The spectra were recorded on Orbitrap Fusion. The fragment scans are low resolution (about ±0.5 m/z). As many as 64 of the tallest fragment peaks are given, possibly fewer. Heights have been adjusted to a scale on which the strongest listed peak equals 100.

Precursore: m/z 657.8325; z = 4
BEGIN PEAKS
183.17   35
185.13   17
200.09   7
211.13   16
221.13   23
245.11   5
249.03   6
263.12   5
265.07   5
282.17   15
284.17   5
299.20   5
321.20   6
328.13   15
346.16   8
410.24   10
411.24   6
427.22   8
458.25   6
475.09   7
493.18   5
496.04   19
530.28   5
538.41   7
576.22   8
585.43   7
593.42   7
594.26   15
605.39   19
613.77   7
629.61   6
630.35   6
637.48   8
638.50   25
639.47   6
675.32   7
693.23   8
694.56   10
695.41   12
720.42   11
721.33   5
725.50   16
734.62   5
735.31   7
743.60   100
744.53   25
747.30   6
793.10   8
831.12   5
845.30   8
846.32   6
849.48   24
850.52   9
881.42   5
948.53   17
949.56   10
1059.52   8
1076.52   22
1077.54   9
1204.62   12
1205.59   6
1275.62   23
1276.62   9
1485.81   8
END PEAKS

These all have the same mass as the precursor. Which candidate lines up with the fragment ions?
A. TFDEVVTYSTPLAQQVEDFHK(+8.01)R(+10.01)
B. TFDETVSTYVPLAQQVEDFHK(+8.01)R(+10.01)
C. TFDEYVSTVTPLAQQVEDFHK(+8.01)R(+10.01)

It is B, TFDETVSTYVPLAQQVEDFHK(+8.01)R(+10.01). Matched b and y ions per candidate: 20 for A, 24 for B and 20 for C.

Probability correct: 0.99
Interpreted peaks: 185.13 -> y1, 221.13 -> a2, 249.03 -> b2, 321.20 -> y2, 346.16 -> b3-H2O, 458.25 -> y3, 493.18 -> b4, 496.04 -> y12+++, 576.22 -> b5-H2O, 594.26 -> b5, 605.39 -> y4, 638.50 -> y10++, 675.32 -> b6-H2O, 693.23 -> b6, 720.42 -> y5, 721.33 -> y5 isotope, 743.60 -> y12++, 793.10 -> y13++, 849.48 -> y6, 850.52 -> y6 isotope, 881.42 -> b8, 948.53 -> y7, 949.56 -> y7 isotope, 1059.52 -> y8-NH3 or y18-H2O++, 1076.52 -> y8, 1077.54 -> y8 isotope, 1204.62 -> y9, 1205.59 -> y9 isotope, 1275.62 -> y10, 1276.62 -> y10 isotope, 1485.81 -> y12